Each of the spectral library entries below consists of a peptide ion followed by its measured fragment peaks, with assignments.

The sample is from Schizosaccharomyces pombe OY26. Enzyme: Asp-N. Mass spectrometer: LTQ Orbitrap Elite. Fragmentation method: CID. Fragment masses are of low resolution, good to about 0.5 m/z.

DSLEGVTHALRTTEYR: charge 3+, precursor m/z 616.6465
(215.3, 2)
(243.3, 1)
(270.2, 2)
(279.1, 4)
(298.1, 6) (b3-H2O)
(316.2, 2)
(338.2, 12) (y2)
(339.1, 3)
(445.3, 2) (b4)
(469.0, 2)
(470.2, 3)
(496.1, 2)
(504.6, 2)
(505.3, 4) (y8^2)
(506.0, 10)
(512.0, 4)
(528.7, 2)
(529.6, 2)
(534.3, 2)
(537.3, 2)
(542.8, 5)
(549.5, 20) (y14^3)
(551.3, 2) (y4-NH3)
(555.2, 2)
(564.4, 1)
(572.7, 4)
(573.9, 5) (y9^2)
(574.5, 3)
(576.2, 2)
(578.5, 10) (y15^3)
(583.3, 2)
(584.8, 2)
(586.2, 2)
(624.5, 19) (y10^2)
(625.5, 2)
(672.5, 2)
(674.2, 13) (y11^2)
(675.1, 2)
(675.8, 2)
(680.4, 2)
(693.9, 3)
(702.6, 100) (y12^2)
(703.5, 12)
(709.5, 2)
(710.8, 2)
(723.6, 2)
(737.5, 2)
(738.5, 2)
(747.1, 5)
(756.2, 10) (b14^2)
(758.1, 11) (y13-H2O^2)
(767.2, 88) (y13^2)
(768.2, 12)
(769.4, 3)
(795.0, 2)
(805.3, 1)
(823.5, 11) (y14^2)
(824.2, 8)
(910.4, 3) (b9)
(953.5, 6)
(954.6, 3)
(1066.5, 3)
(1067.5, 2)
(1084.5, 2)
Match probability: 0.99

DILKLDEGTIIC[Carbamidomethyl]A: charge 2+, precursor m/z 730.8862
(232.0, 8) (y2-H2O)
(250.0, 36) (y2)
(274.3, 8)
(363.3, 26) (y3)
(541.0, 14)
(550.0, 16)
(583.3, 11) (b5)
(584.5, 8)
(590.9, 9)
(599.9, 51)
(606.6, 18)
(629.6, 10)
(634.3, 8) (y6)
(653.0, 11)
(656.4, 18)
(665.5, 90)
(677.8, 19)
(686.3, 18)
(687.0, 12)
(697.6, 8)
(698.5, 19) (b6)
(699.6, 12)
(702.0, 8)
(703.3, 8)
(759.6, 8)
(763.5, 10) (y7)
(764.5, 9)
(775.8, 11)
(779.7, 8)
(781.1, 9)
(789.5, 8)
(790.4, 9)
(794.5, 8)
(800.2, 16)
(811.0, 10)
(824.8, 14)
(827.6, 45) (b7)
(828.7, 10) (b7+i)
(832.1, 8)
(833.2, 8)
(851.1, 10)
(854.2, 8)
(854.9, 8)
(863.3, 12)
(871.9, 15)
(872.8, 10)
(878.5, 13) (y8)
(884.5, 10) (b8)
(898.9, 8)
(967.5, 9) (b9-H2O)
(985.6, 19) (b9)
(986.6, 15) (b9+i)
(991.4, 18) (y9)
(992.3, 10) (y9+i)
(1080.6, 13) (b10-H2O)
(1081.8, 8)
(1098.6, 64) (b10)
(1099.5, 45) (b10+i)
(1193.7, 9) (b11-H2O)
(1197.5, 11)
(1198.6, 43)
(1199.6, 22)
(1211.7, 100) (b11)
(1212.7, 57) (b11+i)
Match probability: 0.99

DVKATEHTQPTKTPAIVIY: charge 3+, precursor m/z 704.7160
(295.1, 7) (y2)
(376.3, 4) (y3-H2O)
(381.2, 4)
(476.3, 8)
(484.1, 4)
(496.8, 8) (b9-H2O^2)
(506.0, 7)
(535.6, 5)
(555.2, 6)
(556.3, 7)
(559.2, 6)
(564.3, 13)
(567.7, 17)
(568.9, 7)
(572.3, 5)
(573.4, 20)
(574.4, 4)
(589.3, 47)
(590.3, 15)
(591.3, 35)
(592.2, 14)
(596.7, 12)
(597.5, 39)
(600.7, 34)
(602.2, 9)
(605.6, 5)
(606.7, 65)
(607.6, 5)
(611.7, 6)
(625.3, 4)
(629.7, 8)
(635.1, 29)
(638.0, 6)
(638.7, 21)
(644.5, 60) (b6 or b18^3)
(668.4, 4)
(669.4, 4)
(710.3, 7)
(719.7, 6)
(745.3, 5)
(758.2, 6)
(759.4, 5)
(766.8, 5)
(776.2, 10)
(781.3, 5) (b7)
(786.1, 4)
(795.3, 5)
(803.0, 18)
(808.3, 10)
(809.3, 4)
(842.3, 7)
(851.7, 6)
(852.4, 5)
(860.1, 31) (b16^2)
(882.6, 4) (b8)
(895.8, 6)
(900.8, 18) (b17-H2O^2)
(909.1, 12)
(909.8, 100) (b17^2)
(917.2, 4)
(966.0, 15) (b18^2)
(966.7, 8)
(1010.4, 7) (b9)
(1102.5, 5) (y10)
Match probability: 0.99

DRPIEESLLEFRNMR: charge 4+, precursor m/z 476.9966
(183.3, 4)
(227.6, 18)
(241.2, 5)
(253.0, 5)
(255.1, 4)
(272.3, 7) (b2)
(292.2, 5)
(306.2, 19) (y2)
(340.2, 6)
(356.8, 4)
(360.5, 8)
(362.3, 39) (y5^2)
(363.0, 6)
(365.1, 12)
(369.2, 4) (b3)
(370.8, 20) (b6^2)
(377.1, 3)
(383.1, 4)
(389.3, 7)
(391.5, 6)
(395.2, 4)
(397.2, 4)
(401.1, 3)
(405.1, 8) (b7-H2O^2)
(406.1, 4)
(414.2, 16) (b7^2)
(415.1, 6)
(417.1, 3)
(420.2, 8) (y3)
(421.2, 3)
(426.8, 39) (y6^2)
(427.4, 5)
(431.1, 4)
(432.2, 8)
(433.4, 9)
(436.1, 5)
(439.3, 6)
(441.1, 10)
(443.9, 4)
(445.0, 4)
(448.2, 16)
(482.3, 30) (b4)
(483.4, 100) (y7^2)
(484.5, 3)
(496.1, 3)
(518.4, 4)
(527.7, 8) (b9^2)
(539.8, 34) (y8^2)
(540.4, 8)
(583.5, 86) (y9^2)
(584.5, 4)
(591.9, 3)
(611.4, 23) (b5)
(612.3, 4) (b5+i)
(629.8, 8)
(630.7, 5)
(639.0, 43) (y10-H2O^2)
(648.0, 73) (y10^2)
(649.5, 4)
(694.5, 22)
(703.7, 12)
(712.5, 6)
(740.4, 6) (b6)
(809.4, 6)
Match probability: 0.99

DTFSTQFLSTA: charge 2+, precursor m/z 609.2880
(217.0, 20) (b2)
(278.1, 18) (y3)
(346.1, 19) (b3-H2O)
(391.1, 11) (y4)
(451.1, 14) (b4)
(483.3, 10)
(502.4, 17)
(516.3, 17)
(520.4, 14)
(534.2, 27) (b5-H2O)
(538.3, 80) (y5)
(547.1, 26)
(548.5, 34)
(552.6, 14)
(555.8, 29)
(564.4, 27)
(565.3, 19)
(570.4, 11)
(573.3, 79)
(580.9, 10)
(582.3, 52)
(626.6, 18)
(628.8, 35)
(629.9, 13)
(631.4, 11)
(639.4, 21)
(644.2, 23)
(645.2, 25)
(648.6, 18)
(662.3, 35) (b6-H2O)
(665.4, 11)
(666.4, 31) (y6)
(668.1, 10)
(669.3, 33)
(672.3, 59)
(674.5, 18)
(679.7, 11)
(680.4, 40) (b6)
(690.2, 11)
(695.6, 13)
(697.6, 22)
(700.2, 100)
(702.6, 16)
(704.9, 44)
(719.0, 20)
(720.1, 12)
(725.0, 32)
(728.4, 44)
(729.3, 11)
(731.3, 18)
(736.9, 12)
(754.3, 12)
(767.4, 18) (y7)
(774.1, 62)
(818.3, 22)
(827.3, 30) (b7)
(828.3, 12) (b7+i)
(836.2, 12)
(847.9, 18)
(922.4, 18) (b8-H2O)
(940.4, 59) (b8)
(965.3, 20)
(1009.5, 11) (b9-H2O)
(1027.3, 15) (b9)
Match probability: 0.99

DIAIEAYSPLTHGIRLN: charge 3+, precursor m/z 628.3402
(201.1, 8) (a2)
(229.0, 7)
(300.2, 10) (b3)
(413.3, 7) (b4)
(510.8, 14) (y9^2)
(542.3, 6) (b5)
(554.7, 21) (y10^2)
(562.7, 7)
(583.3, 6)
(597.5, 7)
(599.5, 7)
(600.5, 6)
(636.1, 13) (y11^2)
(656.1, 7)
(659.1, 6)
(662.1, 7)
(663.8, 9)
(668.5, 8)
(671.6, 41) (y12^2)
(673.1, 8)
(674.0, 5)
(675.0, 6)
(676.7, 8)
(678.7, 6)
(680.7, 8)
(682.2, 6)
(685.5, 7)
(688.2, 10)
(691.1, 17)
(694.3, 38)
(696.5, 10)
(697.8, 9)
(700.2, 16)
(703.2, 11)
(704.1, 6)
(707.4, 14)
(710.2, 6)
(711.9, 19)
(714.1, 9)
(715.8, 8)
(716.7, 11)
(718.2, 6)
(719.5, 9)
(723.2, 16)
(727.4, 32)
(731.9, 37)
(736.0, 100) (y13^2)
(737.6, 6)
(744.9, 10)
(746.7, 6)
(748.8, 6)
(755.7, 6)
(760.4, 6)
(769.8, 11)
(776.7, 12)
(792.6, 35) (y14^2)
(801.8, 5)
(810.1, 6)
(828.1, 63) (y15^2)
(863.3, 6) (b8)
(877.3, 6)
(879.5, 7)
(883.2, 6)
(884.0, 6)
Match probability: 0.99